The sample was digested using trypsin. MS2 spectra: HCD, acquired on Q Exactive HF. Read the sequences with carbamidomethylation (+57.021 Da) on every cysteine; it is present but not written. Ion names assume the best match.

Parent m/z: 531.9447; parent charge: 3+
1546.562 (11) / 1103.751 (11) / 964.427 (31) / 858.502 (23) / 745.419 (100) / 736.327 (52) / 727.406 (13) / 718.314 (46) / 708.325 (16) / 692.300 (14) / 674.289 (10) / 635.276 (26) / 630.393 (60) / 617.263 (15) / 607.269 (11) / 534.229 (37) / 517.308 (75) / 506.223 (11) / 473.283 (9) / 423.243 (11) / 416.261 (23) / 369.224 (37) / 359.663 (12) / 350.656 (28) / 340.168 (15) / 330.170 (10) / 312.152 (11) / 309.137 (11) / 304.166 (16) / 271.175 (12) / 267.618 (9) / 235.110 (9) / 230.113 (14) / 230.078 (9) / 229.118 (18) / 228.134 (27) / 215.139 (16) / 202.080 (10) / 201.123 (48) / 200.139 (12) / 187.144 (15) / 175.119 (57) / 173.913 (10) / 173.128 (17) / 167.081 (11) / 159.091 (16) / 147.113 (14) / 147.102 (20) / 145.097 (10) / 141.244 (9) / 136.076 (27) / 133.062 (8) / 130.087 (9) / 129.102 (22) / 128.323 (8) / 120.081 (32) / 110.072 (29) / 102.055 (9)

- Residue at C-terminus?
  Arginine, i.e. R.

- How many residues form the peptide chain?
  Its length is 13 residues.

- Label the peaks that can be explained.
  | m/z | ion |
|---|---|
| 120.08 | imm F |
| 175.12 | y1 |
| 187.14 | internal TL-CO |
| 201.12 | internal LD-CO |
| 215.14 | internal TL |
| 229.12 | internal LD |
| 230.11 | internal TQ |
| 267.62 | b4++ |
| 271.18 | y2-NH3 |
| 309.14 | b5-H2O++ |
| 359.66 | b6-H2O++ |
| 416.26 | y3 |
| 517.31 | y4 |
| 534.23 | b4 |
| 617.26 | b5-H2O |
| 630.39 | y5 |
| 635.28 | b5 |
| 708.33 | a6 |
| 718.31 | b6-H2O |
| 727.41 | y6-H2O |
| 736.33 | b6 |
| 745.42 | y6 |
| 858.50 | y7 |
| 964.43 | b8 |

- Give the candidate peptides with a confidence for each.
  {"RDFDTTLDLTQIR": 0.99}

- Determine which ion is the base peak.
  m/z 745.419 is labelled y6, which refers to the last 6 residues (DLTQIR), charge 1+.

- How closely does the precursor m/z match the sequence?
  Calculation gives m/z 531.9459, hence an error of -2.2 ppm.

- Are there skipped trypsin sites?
  missed=1; after R1.

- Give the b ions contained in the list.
  b4, b5, b6 and b8.